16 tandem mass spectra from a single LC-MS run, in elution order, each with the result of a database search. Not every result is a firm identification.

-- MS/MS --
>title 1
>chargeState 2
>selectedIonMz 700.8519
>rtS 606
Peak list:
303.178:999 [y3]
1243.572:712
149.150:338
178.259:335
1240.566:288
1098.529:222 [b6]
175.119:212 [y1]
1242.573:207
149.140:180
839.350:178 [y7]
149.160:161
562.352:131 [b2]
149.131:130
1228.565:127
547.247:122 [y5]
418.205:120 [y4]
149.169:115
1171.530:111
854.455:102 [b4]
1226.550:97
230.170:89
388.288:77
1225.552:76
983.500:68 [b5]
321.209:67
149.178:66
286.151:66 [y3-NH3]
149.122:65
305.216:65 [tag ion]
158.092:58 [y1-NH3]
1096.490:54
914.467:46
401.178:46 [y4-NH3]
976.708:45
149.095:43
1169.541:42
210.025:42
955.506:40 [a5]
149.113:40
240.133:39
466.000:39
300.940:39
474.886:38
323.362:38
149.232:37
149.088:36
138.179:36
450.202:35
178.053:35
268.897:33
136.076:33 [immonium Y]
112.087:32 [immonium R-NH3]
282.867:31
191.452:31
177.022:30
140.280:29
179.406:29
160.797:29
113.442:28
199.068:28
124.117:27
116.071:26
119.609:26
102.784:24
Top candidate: K(tmtpro)EYEEDGAR (confidence 0.50); or (tmtpro)-KEYEEDGAR (confidence 0.25)
These differ only in where the modification sits.

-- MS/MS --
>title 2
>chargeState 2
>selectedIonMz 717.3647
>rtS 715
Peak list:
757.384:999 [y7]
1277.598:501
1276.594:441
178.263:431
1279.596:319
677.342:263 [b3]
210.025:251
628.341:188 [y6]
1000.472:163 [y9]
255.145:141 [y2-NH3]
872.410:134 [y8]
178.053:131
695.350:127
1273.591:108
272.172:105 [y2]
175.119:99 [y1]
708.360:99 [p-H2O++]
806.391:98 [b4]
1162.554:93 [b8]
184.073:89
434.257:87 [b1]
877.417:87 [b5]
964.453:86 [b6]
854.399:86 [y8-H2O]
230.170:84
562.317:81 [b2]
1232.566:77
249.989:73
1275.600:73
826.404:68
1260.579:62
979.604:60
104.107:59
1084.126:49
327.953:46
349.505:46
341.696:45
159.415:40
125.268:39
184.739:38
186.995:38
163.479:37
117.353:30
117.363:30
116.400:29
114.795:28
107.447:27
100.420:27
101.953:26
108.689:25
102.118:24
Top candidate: (tmtpro)-EQN(deam)EASPTPR (confidence 0.99)
Precursor mass error: +2.1 ppm; Bond coverage: 8 of 9; Protein match: Tubulointerstitial nephritis antigen-like (Tinagl1, Q99JR5)

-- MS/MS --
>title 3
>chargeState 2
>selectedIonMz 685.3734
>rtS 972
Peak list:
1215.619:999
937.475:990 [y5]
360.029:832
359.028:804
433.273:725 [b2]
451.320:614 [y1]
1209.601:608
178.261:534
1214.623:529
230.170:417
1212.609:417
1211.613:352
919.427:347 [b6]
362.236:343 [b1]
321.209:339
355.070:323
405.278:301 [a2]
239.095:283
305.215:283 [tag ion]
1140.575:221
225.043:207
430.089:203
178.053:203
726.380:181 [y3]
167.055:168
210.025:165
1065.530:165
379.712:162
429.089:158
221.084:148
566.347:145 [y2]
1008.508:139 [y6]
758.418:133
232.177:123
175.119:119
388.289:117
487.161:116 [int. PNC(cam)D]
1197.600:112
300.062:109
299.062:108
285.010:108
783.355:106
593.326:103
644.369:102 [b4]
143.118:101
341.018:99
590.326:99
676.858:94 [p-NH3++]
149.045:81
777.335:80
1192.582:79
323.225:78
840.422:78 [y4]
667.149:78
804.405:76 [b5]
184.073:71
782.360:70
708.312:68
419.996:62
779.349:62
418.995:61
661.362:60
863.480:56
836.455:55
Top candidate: (tmtpro)-GAPNC(cam)DK(tmtpro) (confidence 0.99)
Precursor mass error: +0.4 ppm; Bond coverage: 6 of 6; Protein match: Sarcalumenin (Srl, Q7TQ48); Termini: one end was not made by the enzyme

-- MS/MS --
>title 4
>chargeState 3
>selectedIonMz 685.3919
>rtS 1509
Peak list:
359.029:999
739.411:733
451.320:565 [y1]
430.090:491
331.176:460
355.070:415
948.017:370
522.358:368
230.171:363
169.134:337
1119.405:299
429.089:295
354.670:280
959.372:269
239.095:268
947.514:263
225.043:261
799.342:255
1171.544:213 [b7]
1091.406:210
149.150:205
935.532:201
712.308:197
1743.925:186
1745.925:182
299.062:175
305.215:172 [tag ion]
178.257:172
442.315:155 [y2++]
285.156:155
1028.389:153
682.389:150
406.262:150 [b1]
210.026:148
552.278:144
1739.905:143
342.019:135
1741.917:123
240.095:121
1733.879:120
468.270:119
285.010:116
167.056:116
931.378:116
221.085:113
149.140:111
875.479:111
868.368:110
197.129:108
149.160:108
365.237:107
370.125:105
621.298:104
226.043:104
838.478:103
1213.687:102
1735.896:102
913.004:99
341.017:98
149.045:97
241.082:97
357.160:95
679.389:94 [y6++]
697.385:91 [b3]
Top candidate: (tmtpro)-TYQTEEDK(tmtpro)K(tmtpro) (confidence 0.50)

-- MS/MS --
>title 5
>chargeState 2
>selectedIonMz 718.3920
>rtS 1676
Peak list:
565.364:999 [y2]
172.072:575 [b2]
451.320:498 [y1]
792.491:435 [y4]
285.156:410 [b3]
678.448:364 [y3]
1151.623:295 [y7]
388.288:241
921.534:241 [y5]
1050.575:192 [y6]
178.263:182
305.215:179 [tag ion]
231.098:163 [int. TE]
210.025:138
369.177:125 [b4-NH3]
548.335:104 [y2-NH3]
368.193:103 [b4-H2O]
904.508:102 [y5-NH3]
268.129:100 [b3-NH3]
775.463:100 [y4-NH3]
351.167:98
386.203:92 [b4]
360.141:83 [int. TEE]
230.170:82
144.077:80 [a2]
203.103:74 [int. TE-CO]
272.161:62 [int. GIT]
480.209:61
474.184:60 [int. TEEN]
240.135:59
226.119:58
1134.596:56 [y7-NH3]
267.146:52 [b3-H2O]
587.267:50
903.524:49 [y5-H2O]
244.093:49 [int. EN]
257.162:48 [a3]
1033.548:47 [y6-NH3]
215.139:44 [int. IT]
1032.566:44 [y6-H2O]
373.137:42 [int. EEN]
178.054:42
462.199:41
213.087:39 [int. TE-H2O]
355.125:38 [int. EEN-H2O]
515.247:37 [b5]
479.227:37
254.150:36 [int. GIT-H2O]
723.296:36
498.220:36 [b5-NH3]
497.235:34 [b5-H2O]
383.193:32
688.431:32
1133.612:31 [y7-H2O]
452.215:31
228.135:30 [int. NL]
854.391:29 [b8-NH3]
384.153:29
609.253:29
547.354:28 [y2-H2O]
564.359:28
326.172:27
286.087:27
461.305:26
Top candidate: NGITEENLNK(tmtpro) (confidence 0.99)
Precursor mass error: +3.9 ppm; Bond coverage: 8 of 9; Protein match: Syntaxin-binding protein 1 (Stxbp1, O08599)

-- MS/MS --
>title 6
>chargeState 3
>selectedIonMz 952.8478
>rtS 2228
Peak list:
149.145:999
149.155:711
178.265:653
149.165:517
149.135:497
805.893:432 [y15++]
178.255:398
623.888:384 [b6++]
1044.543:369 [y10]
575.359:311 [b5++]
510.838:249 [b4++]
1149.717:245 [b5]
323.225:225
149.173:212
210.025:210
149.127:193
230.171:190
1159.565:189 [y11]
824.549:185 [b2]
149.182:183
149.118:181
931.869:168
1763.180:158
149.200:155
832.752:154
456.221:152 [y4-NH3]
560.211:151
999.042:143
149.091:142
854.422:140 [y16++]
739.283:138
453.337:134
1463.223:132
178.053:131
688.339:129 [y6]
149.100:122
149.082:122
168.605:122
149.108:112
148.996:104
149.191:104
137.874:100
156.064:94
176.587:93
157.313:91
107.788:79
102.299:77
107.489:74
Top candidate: (tmtpro)-SK(tmtpro)PVEPPPEQN(deam)GSIVSQPNSR (confidence 0.90)
Precursor mass error: -2.1 ppm; Bond coverage: 7 of 20; Protein match: Synaptosomal-associated protein 29 (Snap29, Q9ERB0)

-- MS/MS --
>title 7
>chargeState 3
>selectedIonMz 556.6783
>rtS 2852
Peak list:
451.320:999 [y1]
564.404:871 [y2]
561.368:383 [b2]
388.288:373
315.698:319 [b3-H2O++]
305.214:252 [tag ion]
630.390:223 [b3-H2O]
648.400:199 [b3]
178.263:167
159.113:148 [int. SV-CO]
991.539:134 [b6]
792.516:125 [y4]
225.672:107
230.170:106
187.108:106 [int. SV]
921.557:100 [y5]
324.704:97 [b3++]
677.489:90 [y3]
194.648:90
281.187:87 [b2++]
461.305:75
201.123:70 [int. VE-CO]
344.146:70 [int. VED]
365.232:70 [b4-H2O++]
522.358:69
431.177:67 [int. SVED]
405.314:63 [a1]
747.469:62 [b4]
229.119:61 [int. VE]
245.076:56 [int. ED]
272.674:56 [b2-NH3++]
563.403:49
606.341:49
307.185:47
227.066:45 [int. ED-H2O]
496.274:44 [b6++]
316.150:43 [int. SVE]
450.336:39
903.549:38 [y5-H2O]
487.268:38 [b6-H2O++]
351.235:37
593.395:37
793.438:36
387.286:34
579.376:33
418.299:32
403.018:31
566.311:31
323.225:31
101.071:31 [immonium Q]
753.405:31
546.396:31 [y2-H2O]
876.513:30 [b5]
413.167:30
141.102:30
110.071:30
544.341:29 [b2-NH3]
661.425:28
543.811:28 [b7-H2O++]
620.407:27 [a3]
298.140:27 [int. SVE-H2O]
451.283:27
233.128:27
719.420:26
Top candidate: K(tmtpro)QSVEDILK(tmtpro) (confidence 0.95)
Precursor mass error: +1.0 ppm; Bond coverage: 7 of 8; Protein match: Phosphoglucomutase-1 (Pgm1, Q9D0F9)

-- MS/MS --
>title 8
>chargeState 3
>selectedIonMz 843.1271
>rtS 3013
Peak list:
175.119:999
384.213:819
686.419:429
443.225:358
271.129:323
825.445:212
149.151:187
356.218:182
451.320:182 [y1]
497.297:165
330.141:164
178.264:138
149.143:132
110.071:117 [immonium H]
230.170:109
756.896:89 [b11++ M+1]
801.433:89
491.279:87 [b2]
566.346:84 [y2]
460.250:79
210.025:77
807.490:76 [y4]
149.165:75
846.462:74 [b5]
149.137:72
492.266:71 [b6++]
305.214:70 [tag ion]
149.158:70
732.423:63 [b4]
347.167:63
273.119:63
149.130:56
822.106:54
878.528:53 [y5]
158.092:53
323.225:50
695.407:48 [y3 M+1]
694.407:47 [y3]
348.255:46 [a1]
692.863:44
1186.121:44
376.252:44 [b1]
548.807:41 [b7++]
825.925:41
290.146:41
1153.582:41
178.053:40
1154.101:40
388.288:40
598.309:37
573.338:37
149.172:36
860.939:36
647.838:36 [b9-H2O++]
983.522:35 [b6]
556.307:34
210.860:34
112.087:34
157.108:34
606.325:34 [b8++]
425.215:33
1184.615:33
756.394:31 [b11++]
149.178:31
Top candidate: (tmtpro)-ADLQNHLDTAQHALQDK(tmtpro) via the M+1 peak (confidence 0.99)
Bond coverage: 13 of 16; Protein match: Early endosome antigen 1 (Eea1, Q8BL66)

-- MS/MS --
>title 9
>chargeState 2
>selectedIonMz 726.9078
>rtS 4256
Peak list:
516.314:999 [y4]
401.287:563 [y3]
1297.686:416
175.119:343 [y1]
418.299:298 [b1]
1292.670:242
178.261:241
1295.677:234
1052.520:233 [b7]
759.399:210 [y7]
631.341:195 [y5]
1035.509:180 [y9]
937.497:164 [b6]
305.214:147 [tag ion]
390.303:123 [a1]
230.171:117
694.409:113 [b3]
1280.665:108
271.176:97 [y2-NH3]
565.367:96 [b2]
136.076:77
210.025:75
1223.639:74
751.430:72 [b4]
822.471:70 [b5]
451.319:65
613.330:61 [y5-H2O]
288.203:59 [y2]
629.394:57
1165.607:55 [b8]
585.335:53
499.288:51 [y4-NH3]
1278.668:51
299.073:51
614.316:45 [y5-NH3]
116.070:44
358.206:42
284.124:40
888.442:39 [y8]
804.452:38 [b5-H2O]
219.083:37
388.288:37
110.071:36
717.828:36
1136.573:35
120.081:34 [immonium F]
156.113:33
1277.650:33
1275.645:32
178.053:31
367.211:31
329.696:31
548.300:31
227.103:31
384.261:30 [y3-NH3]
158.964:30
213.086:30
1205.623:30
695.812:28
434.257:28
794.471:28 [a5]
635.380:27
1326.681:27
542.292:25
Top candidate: (tmtpro)-IFEGAN(deam)DILR (confidence 0.99)
Precursor mass error: +4.5 ppm; Bond coverage: 9 of 9; Protein match: Very long-chain specific acyl-CoA dehydrogenase, mitochondrial (Acadvl, P50544)

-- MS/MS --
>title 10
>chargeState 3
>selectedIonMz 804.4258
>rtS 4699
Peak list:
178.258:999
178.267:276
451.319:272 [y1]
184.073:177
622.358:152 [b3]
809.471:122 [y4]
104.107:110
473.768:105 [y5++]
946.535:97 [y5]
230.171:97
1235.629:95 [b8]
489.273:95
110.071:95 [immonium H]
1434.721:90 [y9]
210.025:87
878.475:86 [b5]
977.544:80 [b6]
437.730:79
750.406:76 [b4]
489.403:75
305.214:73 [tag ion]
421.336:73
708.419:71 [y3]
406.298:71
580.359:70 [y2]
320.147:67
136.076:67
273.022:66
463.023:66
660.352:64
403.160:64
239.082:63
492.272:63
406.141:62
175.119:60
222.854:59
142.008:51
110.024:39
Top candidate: (tmtpro)-SMVQQVEEMVHTQQ(deam)K(tmtpro) (confidence 0.95); or (tmtpro)-SMVQQVEEMVHTQ(deam)QK(tmtpro) (confidence 0.05)
These differ only in where the modification sits.
Precursor mass error: +3.1 ppm; Bond coverage: 10 of 14; Protein match: Palmdelphin (Palmd, Q9JHU2)

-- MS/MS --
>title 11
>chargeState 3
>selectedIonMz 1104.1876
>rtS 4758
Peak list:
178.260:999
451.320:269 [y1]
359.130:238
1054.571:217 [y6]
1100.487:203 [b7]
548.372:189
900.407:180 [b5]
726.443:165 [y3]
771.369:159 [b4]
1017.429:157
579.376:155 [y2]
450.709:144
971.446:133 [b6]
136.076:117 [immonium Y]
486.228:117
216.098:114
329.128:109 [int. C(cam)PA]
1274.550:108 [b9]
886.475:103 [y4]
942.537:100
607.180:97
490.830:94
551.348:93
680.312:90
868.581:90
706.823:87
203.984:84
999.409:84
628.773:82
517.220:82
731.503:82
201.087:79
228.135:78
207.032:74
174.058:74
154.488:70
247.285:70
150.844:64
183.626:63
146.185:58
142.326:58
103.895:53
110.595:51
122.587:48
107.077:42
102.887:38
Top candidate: (tmtpro)-GDYMEAESSYSQALQMC(cam)PAC(cam)FQK(tmtpro) via the M+1 peak (confidence 0.85)
Bond coverage: 10 of 22; Protein match: Tetratricopeptide repeat protein 1 (Ttc1, Q91Z38)

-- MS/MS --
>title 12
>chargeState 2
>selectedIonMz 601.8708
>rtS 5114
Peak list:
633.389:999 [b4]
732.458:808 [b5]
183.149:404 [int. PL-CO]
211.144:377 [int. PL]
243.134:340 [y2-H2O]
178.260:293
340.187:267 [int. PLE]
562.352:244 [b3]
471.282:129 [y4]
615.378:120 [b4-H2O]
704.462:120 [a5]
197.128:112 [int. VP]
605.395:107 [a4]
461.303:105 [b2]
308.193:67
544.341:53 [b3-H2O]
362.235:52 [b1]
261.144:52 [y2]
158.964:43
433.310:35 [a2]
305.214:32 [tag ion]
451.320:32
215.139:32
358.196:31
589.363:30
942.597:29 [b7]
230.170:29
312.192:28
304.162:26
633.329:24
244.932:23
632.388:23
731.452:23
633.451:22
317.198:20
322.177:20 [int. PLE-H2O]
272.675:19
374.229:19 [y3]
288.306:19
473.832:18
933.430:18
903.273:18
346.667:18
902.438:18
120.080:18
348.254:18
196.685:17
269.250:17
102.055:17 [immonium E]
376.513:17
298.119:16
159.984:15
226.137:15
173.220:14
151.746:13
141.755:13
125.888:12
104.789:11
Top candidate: (tmtpro)-GVTAVPLEI (confidence 0.99)
Precursor mass error: +2.3 ppm; Bond coverage: 7 of 8; Protein match: Nascent polypeptide-associated complex subunit alpha, muscle-specific form (Naca, P70670); Termini: one end was not made by the enzyme

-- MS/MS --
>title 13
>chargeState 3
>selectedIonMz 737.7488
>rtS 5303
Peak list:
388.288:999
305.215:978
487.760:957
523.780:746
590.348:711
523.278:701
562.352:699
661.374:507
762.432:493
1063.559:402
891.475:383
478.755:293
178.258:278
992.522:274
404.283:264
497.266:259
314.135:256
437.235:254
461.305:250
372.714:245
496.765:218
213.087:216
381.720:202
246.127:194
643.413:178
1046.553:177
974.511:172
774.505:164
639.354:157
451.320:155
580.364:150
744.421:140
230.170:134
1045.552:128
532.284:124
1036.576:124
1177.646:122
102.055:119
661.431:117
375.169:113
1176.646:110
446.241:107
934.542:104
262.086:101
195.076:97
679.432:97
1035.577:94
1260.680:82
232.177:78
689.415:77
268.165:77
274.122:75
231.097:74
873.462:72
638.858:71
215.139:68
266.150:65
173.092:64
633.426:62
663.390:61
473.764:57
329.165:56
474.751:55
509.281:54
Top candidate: no reliable match

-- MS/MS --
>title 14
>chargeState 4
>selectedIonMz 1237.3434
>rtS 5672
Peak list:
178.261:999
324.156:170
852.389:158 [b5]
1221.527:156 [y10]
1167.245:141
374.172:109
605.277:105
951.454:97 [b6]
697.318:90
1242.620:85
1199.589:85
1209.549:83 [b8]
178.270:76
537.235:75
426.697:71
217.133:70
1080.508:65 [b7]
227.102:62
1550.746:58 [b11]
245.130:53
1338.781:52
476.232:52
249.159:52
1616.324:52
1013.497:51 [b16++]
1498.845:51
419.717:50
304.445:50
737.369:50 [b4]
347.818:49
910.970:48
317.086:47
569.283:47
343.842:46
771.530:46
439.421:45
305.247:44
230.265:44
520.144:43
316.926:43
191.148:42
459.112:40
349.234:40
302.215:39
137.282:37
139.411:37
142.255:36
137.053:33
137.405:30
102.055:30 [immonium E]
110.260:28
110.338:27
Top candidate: (tmtpro)-DTSEDVEELVEPVAAHGPK(tmtpro)IEEEEQEPEPPEPFEYIDD via the M+1 peak (confidence 0.60)

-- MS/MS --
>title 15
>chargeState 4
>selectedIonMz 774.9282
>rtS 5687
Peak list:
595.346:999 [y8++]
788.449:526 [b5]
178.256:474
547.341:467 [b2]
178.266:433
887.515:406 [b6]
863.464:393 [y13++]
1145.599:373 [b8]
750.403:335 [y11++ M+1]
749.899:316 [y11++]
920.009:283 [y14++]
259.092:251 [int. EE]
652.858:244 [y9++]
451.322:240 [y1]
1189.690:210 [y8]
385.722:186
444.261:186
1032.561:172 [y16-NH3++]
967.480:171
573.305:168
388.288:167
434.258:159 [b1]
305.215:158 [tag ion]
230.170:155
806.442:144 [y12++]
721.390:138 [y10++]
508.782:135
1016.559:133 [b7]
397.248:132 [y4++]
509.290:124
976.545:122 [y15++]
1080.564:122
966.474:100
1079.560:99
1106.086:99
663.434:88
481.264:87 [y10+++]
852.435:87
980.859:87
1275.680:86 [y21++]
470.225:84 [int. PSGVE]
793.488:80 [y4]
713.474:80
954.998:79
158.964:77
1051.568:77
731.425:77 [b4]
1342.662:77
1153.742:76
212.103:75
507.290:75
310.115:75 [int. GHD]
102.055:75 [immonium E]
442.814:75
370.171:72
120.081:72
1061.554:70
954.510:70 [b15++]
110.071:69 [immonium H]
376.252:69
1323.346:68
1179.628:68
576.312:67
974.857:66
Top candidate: (tmtpro)-ELPSGVEELLNLGHDPLADRGQ(deam)K(tmtpro) (confidence 0.95)
Precursor mass error: +2.9 ppm; Bond coverage: 16 of 22; Protein match: Major vault protein (Mvp, Q9EQK5)

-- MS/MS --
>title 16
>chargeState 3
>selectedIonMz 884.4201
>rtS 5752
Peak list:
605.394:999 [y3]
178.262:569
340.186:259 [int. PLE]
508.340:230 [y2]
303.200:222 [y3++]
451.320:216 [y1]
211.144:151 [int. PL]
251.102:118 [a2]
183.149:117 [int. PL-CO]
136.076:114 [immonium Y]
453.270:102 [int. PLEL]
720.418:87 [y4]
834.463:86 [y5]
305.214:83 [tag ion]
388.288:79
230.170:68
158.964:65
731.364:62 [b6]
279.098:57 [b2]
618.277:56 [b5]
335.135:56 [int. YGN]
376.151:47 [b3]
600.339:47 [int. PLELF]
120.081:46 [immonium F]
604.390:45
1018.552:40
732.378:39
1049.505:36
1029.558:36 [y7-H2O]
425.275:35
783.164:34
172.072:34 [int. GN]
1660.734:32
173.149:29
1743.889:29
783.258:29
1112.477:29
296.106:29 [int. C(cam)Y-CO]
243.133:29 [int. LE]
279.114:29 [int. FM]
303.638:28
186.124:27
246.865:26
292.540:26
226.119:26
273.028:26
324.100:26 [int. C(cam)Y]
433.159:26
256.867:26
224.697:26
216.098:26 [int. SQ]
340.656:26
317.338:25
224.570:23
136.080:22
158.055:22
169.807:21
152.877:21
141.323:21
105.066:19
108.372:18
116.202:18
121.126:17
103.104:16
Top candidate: DYPLELFMSQC(cam)YGNVNDPGK(tmtpro) (confidence 0.90)
Precursor mass error: +0.6 ppm; Bond coverage: 9 of 19; Protein match: 2-oxoisovalerate dehydrogenase subunit alpha, mitochondrial (Bckdha, P50136)

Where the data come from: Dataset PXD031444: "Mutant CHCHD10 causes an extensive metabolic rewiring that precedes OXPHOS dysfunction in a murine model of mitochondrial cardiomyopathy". The sample was obtained from Mus musculus. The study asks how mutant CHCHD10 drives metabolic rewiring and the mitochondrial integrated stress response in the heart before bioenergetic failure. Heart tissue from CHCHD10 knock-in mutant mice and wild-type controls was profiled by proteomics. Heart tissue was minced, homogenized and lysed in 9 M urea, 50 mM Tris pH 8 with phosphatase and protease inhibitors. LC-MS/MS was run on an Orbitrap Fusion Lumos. Digestion: trypsin. For these measurements the instrument was Orbitrap Fusion Lumos and fragmentation was done by HCD.